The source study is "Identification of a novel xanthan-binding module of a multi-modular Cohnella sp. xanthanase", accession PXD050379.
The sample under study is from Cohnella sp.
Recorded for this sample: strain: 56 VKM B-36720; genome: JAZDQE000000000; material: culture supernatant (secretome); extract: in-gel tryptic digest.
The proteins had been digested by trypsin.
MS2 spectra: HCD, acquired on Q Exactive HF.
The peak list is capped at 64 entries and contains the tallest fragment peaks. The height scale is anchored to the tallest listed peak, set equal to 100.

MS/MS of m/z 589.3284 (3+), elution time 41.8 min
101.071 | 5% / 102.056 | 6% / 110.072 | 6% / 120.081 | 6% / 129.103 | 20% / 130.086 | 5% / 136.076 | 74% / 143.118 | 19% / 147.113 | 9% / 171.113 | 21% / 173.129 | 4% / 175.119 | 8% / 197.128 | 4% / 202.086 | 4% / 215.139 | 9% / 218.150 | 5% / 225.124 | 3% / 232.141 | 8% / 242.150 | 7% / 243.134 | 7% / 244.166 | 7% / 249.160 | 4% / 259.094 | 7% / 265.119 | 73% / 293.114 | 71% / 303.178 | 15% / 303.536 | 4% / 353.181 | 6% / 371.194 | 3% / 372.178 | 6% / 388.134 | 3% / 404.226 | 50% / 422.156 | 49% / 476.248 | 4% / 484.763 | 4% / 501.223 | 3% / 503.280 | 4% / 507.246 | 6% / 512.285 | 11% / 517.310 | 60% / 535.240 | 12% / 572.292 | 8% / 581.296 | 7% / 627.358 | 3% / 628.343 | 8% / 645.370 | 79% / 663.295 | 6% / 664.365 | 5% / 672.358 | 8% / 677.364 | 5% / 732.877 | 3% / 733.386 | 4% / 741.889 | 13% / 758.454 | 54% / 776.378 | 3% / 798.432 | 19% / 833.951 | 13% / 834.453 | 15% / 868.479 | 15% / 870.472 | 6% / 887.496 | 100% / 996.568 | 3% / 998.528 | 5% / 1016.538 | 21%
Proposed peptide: VAIEEEVKPVPEEVAK - highly likely, 90%
Modifications: none
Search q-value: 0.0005
Observed mass: 1764.963 Da
Peaks accounted for:
mz,ion
102.056,E immonium
129.103,y1-H2O
130.086,y1-NH3
143.118,a2
147.113,y1
171.113,b2
218.150,y2
672.358,y6
677.364,y12++
741.889,y13++
798.432,y14++
833.951,y15++
834.453,y15++ isotope
868.479,y8
996.568,y9
Apparently also in the isolation window: YEELQITAGR (2+), giving y1 175.119, y2 232.141, b2 293.114, y3 303.178, y4 404.226, b3 422.156, y5 517.310, b4 535.240, y6 645.370, b5 663.295, y7 758.454, y8 887.496, y9 1016.538